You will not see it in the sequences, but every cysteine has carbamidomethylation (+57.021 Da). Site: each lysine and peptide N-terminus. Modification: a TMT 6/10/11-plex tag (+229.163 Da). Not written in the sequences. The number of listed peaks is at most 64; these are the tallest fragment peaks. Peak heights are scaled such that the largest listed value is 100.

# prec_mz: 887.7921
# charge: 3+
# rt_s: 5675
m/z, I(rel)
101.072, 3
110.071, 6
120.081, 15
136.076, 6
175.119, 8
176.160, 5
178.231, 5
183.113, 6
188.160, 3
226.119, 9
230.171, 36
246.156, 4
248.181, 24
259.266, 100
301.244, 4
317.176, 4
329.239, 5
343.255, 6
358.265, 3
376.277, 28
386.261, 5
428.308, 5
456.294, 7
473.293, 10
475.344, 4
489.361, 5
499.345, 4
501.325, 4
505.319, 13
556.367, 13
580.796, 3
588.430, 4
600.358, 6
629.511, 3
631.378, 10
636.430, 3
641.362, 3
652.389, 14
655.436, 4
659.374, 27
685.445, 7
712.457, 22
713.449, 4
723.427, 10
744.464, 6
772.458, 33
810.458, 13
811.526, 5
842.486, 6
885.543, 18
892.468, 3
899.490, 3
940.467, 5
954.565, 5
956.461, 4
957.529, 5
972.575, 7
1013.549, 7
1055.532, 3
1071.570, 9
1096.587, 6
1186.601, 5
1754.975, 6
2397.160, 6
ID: GVSWLLSM(ox)QNNDGGFSAFEK, 90%
Formula: C113[13C]8H183N27[15N]2O36S | Share of listed intensity explained: 45% | Species: Bacillus subtilis | Neutral mass: 2660.354 Da | Residues whose order the peaks leave open: G1-V2, M8-N11
Peaks accounted for: 101.072 = immonium Q, 120.081 = immonium F, 230.171 = intact tag, 358.265 = a2+, 376.277 = y1+, 386.261 = b2+, 473.293 = b3+, 505.319 = y2+, 631.378 = a4+, 641.362 = b4-H2O+, 652.389 = y3+, 659.374 = b4+, 723.427 = y4+, 744.464 = a5+, 772.458 = b5+, 810.458 = y5+, 885.543 = b6+, 954.565 = b7-H2O+, 957.529 = y6+, 972.575 = b7+, 1071.570 = y8+, 1186.601 = y9+

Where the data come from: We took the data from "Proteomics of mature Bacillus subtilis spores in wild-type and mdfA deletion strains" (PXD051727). Species: Bacillus subtilis PY79. The sample: strain: PY79; material: mature spores; extract: high pH reversed-phase peptide fraction; fraction: 6. Protease for the digest: trypsin. MS instrument: Orbitrap Fusion.